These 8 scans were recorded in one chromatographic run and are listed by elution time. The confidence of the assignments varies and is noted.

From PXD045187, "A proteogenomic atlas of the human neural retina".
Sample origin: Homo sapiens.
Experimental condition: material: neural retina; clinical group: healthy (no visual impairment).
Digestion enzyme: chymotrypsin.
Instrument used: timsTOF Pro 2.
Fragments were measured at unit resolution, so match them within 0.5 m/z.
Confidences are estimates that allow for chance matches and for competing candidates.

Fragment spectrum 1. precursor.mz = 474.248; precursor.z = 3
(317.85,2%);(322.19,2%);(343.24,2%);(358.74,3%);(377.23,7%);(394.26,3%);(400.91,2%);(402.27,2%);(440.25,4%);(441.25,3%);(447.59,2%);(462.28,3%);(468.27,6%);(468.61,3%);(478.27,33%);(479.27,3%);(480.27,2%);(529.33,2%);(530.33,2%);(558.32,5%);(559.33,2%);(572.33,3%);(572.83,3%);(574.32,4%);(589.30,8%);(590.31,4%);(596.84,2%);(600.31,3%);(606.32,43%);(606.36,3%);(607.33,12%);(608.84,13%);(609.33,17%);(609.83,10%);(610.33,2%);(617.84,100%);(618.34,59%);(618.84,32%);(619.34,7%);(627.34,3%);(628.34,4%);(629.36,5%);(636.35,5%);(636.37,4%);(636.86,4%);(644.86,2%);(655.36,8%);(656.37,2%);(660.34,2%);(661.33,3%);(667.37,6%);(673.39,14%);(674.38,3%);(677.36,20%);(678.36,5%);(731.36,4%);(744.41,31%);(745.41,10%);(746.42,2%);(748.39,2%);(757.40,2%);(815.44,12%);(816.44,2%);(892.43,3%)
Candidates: no confident match

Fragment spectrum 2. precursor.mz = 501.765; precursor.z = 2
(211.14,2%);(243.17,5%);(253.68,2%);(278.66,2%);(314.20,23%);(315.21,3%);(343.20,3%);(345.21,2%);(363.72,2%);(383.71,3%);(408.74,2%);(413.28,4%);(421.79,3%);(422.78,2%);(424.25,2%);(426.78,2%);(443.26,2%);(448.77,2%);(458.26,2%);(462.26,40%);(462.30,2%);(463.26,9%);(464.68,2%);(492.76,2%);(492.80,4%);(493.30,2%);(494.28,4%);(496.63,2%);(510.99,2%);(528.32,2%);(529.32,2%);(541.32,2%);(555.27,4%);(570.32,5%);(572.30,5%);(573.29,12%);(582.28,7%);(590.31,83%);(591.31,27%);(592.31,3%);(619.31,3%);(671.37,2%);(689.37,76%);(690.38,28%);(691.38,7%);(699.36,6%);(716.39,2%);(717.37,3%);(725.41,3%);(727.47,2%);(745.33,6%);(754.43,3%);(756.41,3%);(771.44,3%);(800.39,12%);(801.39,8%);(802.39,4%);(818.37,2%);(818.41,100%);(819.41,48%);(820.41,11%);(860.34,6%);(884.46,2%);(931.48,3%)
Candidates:
* ALEVQGRET, 90%
Bond coverage: 6 of 8
Peak labels:
(211.14,2%) = n/a;(243.17,5%) = n/a;(253.68,2%) = n/a;(278.66,2%) = n/a;(314.20,23%) = b3+;(315.21,3%) = n/a;(343.20,3%) = n/a;(345.21,2%) = y6++;(363.72,2%) = n/a;(383.71,3%) = n/a;(408.74,2%) = n/a;(413.28,4%) = b4+;(421.79,3%) = n/a;(422.78,2%) = n/a;(424.25,2%) = n/a;(426.78,2%) = n/a;(443.26,2%) = n/a;(448.77,2%) = n/a;(458.26,2%) = n/a;(462.26,40%) = y4+;(462.30,2%) = n/a;(463.26,9%) = n/a;(464.68,2%) = n/a;(492.76,2%) = n/a;(492.80,4%) = p-H2O++;(493.30,2%) = n/a;(494.28,4%) = n/a;(496.63,2%) = n/a;(510.99,2%) = n/a;(528.32,2%) = n/a;(529.32,2%) = n/a;(541.32,2%) = b5+;(555.27,4%) = n/a;(570.32,5%) = a6+;(572.30,5%) = y5-H2O+;(573.29,12%) = y5-NH3+;(582.28,7%) = n/a;(590.31,83%) = y5+;(591.31,27%) = y5+ M+1;(592.31,3%) = n/a;(619.31,3%) = n/a;(671.37,2%) = y6-H2O+;(689.37,76%) = y6+;(690.38,28%) = y6+ M+1;(691.38,7%) = n/a;(699.36,6%) = n/a;(716.39,2%) = n/a;(717.37,3%) = n/a;(725.41,3%) = n/a;(727.47,2%) = n/a;(745.33,6%) = n/a;(754.43,3%) = b7+;(756.41,3%) = n/a;(771.44,3%) = n/a;(800.39,12%) = y7-H2O+;(801.39,8%) = n/a;(802.39,4%) = n/a;(818.37,2%) = n/a;(818.41,100%) = y7+;(819.41,48%) = y7+ M+1;(820.41,11%) = n/a;(860.34,6%) = n/a;(884.46,2%) = n/a;(931.48,3%) = y8+

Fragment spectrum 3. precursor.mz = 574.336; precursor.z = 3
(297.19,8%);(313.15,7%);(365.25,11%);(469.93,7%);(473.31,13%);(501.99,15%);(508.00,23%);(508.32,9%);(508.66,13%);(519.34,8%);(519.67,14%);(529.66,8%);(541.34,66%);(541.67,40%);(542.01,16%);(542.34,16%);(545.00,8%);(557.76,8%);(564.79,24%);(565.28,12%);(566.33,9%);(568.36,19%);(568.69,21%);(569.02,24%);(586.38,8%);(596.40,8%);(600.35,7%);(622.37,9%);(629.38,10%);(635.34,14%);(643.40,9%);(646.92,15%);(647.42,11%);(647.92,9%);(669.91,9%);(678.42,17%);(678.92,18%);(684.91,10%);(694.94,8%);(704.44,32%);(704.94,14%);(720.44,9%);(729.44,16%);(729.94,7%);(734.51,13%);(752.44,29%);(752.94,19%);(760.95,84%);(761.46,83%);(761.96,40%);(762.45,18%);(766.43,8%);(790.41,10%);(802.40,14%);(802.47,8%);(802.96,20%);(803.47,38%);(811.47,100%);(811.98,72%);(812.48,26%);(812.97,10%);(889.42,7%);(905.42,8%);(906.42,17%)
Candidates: no reliable match

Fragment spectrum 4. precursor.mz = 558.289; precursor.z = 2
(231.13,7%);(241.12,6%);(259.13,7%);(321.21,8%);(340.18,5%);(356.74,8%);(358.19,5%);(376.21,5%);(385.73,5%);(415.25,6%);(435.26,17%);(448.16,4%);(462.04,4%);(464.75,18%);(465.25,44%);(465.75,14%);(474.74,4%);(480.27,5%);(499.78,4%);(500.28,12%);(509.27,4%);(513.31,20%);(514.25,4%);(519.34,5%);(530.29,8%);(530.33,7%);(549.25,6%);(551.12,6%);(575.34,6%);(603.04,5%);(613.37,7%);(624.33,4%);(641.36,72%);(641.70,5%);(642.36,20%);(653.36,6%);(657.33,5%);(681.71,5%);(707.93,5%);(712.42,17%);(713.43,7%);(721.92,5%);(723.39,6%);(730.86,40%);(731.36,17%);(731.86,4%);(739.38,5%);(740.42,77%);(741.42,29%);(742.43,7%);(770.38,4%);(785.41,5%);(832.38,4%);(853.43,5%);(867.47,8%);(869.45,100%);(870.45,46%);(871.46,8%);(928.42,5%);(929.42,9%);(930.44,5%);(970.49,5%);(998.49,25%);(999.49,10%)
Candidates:
* VREQQVEEV, 98%
Bond coverage: 6 of 8
Peak labels:
(231.13,7%) = n/a;(241.12,6%) = n/a;(259.13,7%) = n/a;(321.21,8%) = n/a;(340.18,5%) = n/a;(356.74,8%) = n/a;(358.19,5%) = y3-H2O+;(376.21,5%) = y3+;(385.73,5%) = n/a;(415.25,6%) = n/a;(435.26,17%) = b7++;(448.16,4%) = n/a;(462.04,4%) = n/a;(464.75,18%) = n/a;(465.25,44%) = n/a;(465.75,14%) = n/a;(474.74,4%) = n/a;(480.27,5%) = n/a;(499.78,4%) = n/a;(500.28,12%) = n/a;(509.27,4%) = n/a;(513.31,20%) = b4+;(514.25,4%) = b4+ M+1;(519.34,5%) = n/a;(530.29,8%) = n/a;(530.33,7%) = n/a;(549.25,6%) = n/a;(551.12,6%) = n/a;(575.34,6%) = n/a;(603.04,5%) = n/a;(613.37,7%) = a5+;(624.33,4%) = b5-NH3+;(641.36,72%) = b5+;(641.70,5%) = n/a;(642.36,20%) = n/a;(653.36,6%) = n/a;(657.33,5%) = n/a;(681.71,5%) = n/a;(707.93,5%) = n/a;(712.42,17%) = a6+;(713.43,7%) = n/a;(721.92,5%) = n/a;(723.39,6%) = b6-NH3+;(730.86,40%) = n/a;(731.36,17%) = y6+;(731.86,4%) = n/a;(739.38,5%) = n/a;(740.42,77%) = b6+;(741.42,29%) = b6+ M+1;(742.43,7%) = n/a;(770.38,4%) = n/a;(785.41,5%) = n/a;(832.38,4%) = n/a;(853.43,5%) = n/a;(867.47,8%) = n/a;(869.45,100%) = b7+;(870.45,46%) = b7+ M+1;(871.46,8%) = n/a;(928.42,5%) = n/a;(929.42,9%) = n/a;(930.44,5%) = n/a;(970.49,5%) = a8+;(998.49,25%) = b8+;(999.49,10%) = n/a

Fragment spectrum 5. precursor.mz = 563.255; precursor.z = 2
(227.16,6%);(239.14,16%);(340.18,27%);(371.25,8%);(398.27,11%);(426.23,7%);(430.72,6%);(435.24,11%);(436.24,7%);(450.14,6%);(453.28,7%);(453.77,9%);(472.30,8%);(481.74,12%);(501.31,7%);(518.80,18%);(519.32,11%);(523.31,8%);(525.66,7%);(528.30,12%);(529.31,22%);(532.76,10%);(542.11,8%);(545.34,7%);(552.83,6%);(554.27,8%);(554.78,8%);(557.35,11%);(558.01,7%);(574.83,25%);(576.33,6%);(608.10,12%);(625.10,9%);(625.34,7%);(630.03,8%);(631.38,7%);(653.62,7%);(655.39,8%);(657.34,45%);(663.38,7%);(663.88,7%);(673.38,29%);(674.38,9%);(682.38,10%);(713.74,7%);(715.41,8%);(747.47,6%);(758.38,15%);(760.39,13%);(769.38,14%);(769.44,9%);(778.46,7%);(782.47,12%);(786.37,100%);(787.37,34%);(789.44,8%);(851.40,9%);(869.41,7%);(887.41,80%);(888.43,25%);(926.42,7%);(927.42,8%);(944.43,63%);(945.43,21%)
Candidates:
* RELEEETGY, 90%
Bond coverage: 5 of 8
Peak labels:
(227.16,6%) = n/a;(239.14,16%) = y2+;(340.18,27%) = y3+;(371.25,8%) = a3+;(398.27,11%) = n/a;(426.23,7%) = n/a;(430.72,6%) = n/a;(435.24,11%) = n/a;(436.24,7%) = n/a;(450.14,6%) = n/a;(453.28,7%) = n/a;(453.77,9%) = n/a;(472.30,8%) = n/a;(481.74,12%) = n/a;(501.31,7%) = n/a;(518.80,18%) = n/a;(519.32,11%) = n/a;(523.31,8%) = n/a;(525.66,7%) = n/a;(528.30,12%) = b4+;(529.31,22%) = n/a;(532.76,10%) = n/a;(542.11,8%) = n/a;(545.34,7%) = n/a;(552.83,6%) = n/a;(554.27,8%) = p-H2O++;(554.78,8%) = n/a;(557.35,11%) = n/a;(558.01,7%) = n/a;(574.83,25%) = n/a;(576.33,6%) = n/a;(608.10,12%) = n/a;(625.10,9%) = n/a;(625.34,7%) = n/a;(630.03,8%) = n/a;(631.38,7%) = n/a;(653.62,7%) = n/a;(655.39,8%) = n/a;(657.34,45%) = b5+;(663.38,7%) = n/a;(663.88,7%) = n/a;(673.38,29%) = n/a;(674.38,9%) = n/a;(682.38,10%) = n/a;(713.74,7%) = n/a;(715.41,8%) = n/a;(747.47,6%) = n/a;(758.38,15%) = a6+;(760.39,13%) = n/a;(769.38,14%) = b6-NH3+;(769.44,9%) = n/a;(778.46,7%) = n/a;(782.47,12%) = n/a;(786.37,100%) = b6+;(787.37,34%) = b6+ M+1;(789.44,8%) = n/a;(851.40,9%) = n/a;(869.41,7%) = b7-H2O+;(887.41,80%) = b7+;(888.43,25%) = b7+ M+1;(926.42,7%) = b8-H2O+;(927.42,8%) = b8-NH3+;(944.43,63%) = b8+;(945.43,21%) = b8+ M+1

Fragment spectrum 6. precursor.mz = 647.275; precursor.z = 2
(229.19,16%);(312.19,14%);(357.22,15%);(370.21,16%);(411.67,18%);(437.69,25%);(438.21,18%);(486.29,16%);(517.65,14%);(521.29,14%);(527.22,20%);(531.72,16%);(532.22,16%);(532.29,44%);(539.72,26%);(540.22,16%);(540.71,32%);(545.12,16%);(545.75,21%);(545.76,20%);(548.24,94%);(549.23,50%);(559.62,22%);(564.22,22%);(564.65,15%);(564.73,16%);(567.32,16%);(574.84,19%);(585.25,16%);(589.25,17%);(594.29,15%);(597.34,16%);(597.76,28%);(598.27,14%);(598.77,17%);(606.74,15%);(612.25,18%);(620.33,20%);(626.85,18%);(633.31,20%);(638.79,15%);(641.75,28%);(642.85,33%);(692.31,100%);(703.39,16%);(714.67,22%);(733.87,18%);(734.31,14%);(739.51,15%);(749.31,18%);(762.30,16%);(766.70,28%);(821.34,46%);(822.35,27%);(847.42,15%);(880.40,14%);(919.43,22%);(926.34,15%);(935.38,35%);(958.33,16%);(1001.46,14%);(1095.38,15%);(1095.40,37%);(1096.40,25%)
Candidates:
* VVC(+57.02)NEC(+57.02)GNRW, 99%
Bond coverage: 6 of 9
Peak labels:
(229.19,16%) = n/a;(312.19,14%) = n/a;(357.22,15%) = n/a;(370.21,16%) = n/a;(411.67,18%) = n/a;(437.69,25%) = n/a;(438.21,18%) = n/a;(486.29,16%) = n/a;(517.65,14%) = n/a;(521.29,14%) = n/a;(527.22,20%) = n/a;(531.72,16%) = n/a;(532.22,16%) = n/a;(532.29,44%) = y4+;(539.72,26%) = n/a;(540.22,16%) = n/a;(540.71,32%) = n/a;(545.12,16%) = n/a;(545.75,21%) = n/a;(545.76,20%) = n/a;(548.24,94%) = y8++;(549.23,50%) = n/a;(559.62,22%) = n/a;(564.22,22%) = n/a;(564.65,15%) = n/a;(564.73,16%) = n/a;(567.32,16%) = n/a;(574.84,19%) = n/a;(585.25,16%) = b5-NH3+;(589.25,17%) = n/a;(594.29,15%) = n/a;(597.34,16%) = n/a;(597.76,28%) = y9++;(598.27,14%) = n/a;(598.77,17%) = n/a;(606.74,15%) = n/a;(612.25,18%) = n/a;(620.33,20%) = n/a;(626.85,18%) = n/a;(633.31,20%) = n/a;(638.79,15%) = n/a;(641.75,28%) = n/a;(642.85,33%) = n/a;(692.31,100%) = y5+;(703.39,16%) = n/a;(714.67,22%) = n/a;(733.87,18%) = n/a;(734.31,14%) = a6+;(739.51,15%) = n/a;(749.31,18%) = n/a;(762.30,16%) = b6+;(766.70,28%) = n/a;(821.34,46%) = y6+;(822.35,27%) = y6+ M+1;(847.42,15%) = n/a;(880.40,14%) = n/a;(919.43,22%) = n/a;(926.34,15%) = n/a;(935.38,35%) = y7+;(958.33,16%) = n/a;(1001.46,14%) = n/a;(1095.38,15%) = n/a;(1095.40,37%) = y8+;(1096.40,25%) = y8+ M+1

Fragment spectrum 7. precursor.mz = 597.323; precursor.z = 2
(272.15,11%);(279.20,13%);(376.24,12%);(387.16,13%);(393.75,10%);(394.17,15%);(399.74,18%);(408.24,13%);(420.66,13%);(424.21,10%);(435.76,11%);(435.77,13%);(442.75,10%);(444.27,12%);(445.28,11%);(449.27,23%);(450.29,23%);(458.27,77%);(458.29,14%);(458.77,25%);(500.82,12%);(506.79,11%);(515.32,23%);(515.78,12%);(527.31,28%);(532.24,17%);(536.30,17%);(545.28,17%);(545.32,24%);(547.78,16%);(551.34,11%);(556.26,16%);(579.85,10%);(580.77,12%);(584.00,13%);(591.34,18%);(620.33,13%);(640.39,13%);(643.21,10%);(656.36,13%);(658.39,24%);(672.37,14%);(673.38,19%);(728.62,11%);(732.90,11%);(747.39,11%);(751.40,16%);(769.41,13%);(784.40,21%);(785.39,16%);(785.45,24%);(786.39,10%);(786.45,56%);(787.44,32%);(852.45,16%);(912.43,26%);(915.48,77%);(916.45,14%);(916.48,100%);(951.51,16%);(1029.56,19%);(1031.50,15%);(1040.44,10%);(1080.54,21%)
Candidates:
* IEKSSIQELF, 98%
Bond coverage: 7 of 9
Peak labels:
(272.15,11%) = n/a;(279.20,13%) = y2+;(376.24,12%) = n/a;(387.16,13%) = n/a;(393.75,10%) = n/a;(394.17,15%) = n/a;(399.74,18%) = n/a;(408.24,13%) = y3+;(420.66,13%) = n/a;(424.21,10%) = n/a;(435.76,11%) = n/a;(435.77,13%) = n/a;(442.75,10%) = n/a;(444.27,12%) = n/a;(445.28,11%) = n/a;(449.27,23%) = n/a;(450.29,23%) = n/a;(458.27,77%) = b4+;(458.29,14%) = n/a;(458.77,25%) = n/a;(500.82,12%) = n/a;(506.79,11%) = n/a;(515.32,23%) = n/a;(515.78,12%) = n/a;(527.31,28%) = b5-H2O+;(532.24,17%) = n/a;(536.30,17%) = y4+;(545.28,17%) = n/a;(545.32,24%) = b5+;(547.78,16%) = n/a;(551.34,11%) = n/a;(556.26,16%) = n/a;(579.85,10%) = n/a;(580.77,12%) = n/a;(584.00,13%) = n/a;(591.34,18%) = n/a;(620.33,13%) = n/a;(640.39,13%) = b6-H2O+;(643.21,10%) = n/a;(656.36,13%) = n/a;(658.39,24%) = b6+;(672.37,14%) = n/a;(673.38,19%) = n/a;(728.62,11%) = n/a;(732.90,11%) = n/a;(747.39,11%) = n/a;(751.40,16%) = n/a;(769.41,13%) = b7-NH3+;(784.40,21%) = n/a;(785.39,16%) = n/a;(785.45,24%) = n/a;(786.39,10%) = n/a;(786.45,56%) = b7+;(787.44,32%) = b7+ M+1;(852.45,16%) = n/a;(912.43,26%) = n/a;(915.48,77%) = b8+;(916.45,14%) = b8+ M+1;(916.48,100%) = n/a;(951.51,16%) = y8+;(1029.56,19%) = n/a;(1031.50,15%) = n/a;(1040.44,10%) = n/a;(1080.54,21%) = y9+

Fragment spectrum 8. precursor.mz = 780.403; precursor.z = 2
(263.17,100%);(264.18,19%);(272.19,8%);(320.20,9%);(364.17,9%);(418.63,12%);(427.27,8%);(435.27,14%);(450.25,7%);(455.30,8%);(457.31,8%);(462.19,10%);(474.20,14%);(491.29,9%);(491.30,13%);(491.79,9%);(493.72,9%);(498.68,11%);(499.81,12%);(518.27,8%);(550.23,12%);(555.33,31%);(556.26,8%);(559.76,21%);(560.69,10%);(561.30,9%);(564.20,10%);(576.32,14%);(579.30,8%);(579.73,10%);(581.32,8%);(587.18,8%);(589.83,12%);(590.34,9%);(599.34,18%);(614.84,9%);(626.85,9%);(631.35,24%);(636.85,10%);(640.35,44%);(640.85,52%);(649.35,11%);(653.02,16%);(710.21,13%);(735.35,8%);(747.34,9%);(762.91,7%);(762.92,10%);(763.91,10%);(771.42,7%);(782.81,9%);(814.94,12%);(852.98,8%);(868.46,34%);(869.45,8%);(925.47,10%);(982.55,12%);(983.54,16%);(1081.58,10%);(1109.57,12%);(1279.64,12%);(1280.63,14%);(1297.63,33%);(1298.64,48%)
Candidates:
* SRPADLDLIQSTPF, 90%
Bond coverage: 6 of 13
Peak labels:
(263.17,100%) = y2+;(264.18,19%) = n/a;(272.19,8%) = n/a;(320.20,9%) = n/a;(364.17,9%) = y3+;(418.63,12%) = n/a;(427.27,8%) = n/a;(435.27,14%) = n/a;(450.25,7%) = n/a;(455.30,8%) = n/a;(457.31,8%) = n/a;(462.19,10%) = n/a;(474.20,14%) = n/a;(491.29,9%) = n/a;(491.30,13%) = b9++;(491.79,9%) = n/a;(493.72,9%) = n/a;(498.68,11%) = n/a;(499.81,12%) = n/a;(518.27,8%) = n/a;(550.23,12%) = n/a;(555.33,31%) = b10++;(556.26,8%) = n/a;(559.76,21%) = n/a;(560.69,10%) = n/a;(561.30,9%) = y5-H2O+;(564.20,10%) = n/a;(576.32,14%) = n/a;(579.30,8%) = y5+;(579.73,10%) = n/a;(581.32,8%) = n/a;(587.18,8%) = n/a;(589.83,12%) = n/a;(590.34,9%) = n/a;(599.34,18%) = n/a;(614.84,9%) = n/a;(626.85,9%) = n/a;(631.35,24%) = n/a;(636.85,10%) = n/a;(640.35,44%) = b6+;(640.85,52%) = n/a;(649.35,11%) = b12++;(653.02,16%) = n/a;(710.21,13%) = n/a;(735.35,8%) = n/a;(747.34,9%) = n/a;(762.91,7%) = n/a;(762.92,10%) = n/a;(763.91,10%) = n/a;(771.42,7%) = p-H2O++;(782.81,9%) = n/a;(814.94,12%) = n/a;(852.98,8%) = n/a;(868.46,34%) = b8+;(869.45,8%) = b8+ M+1;(925.47,10%) = n/a;(982.55,12%) = n/a;(983.54,16%) = n/a;(1081.58,10%) = a10+;(1109.57,12%) = b10+;(1279.64,12%) = b12-H2O+;(1280.63,14%) = b12-NH3+;(1297.63,33%) = b12+;(1298.64,48%) = y12-H2O+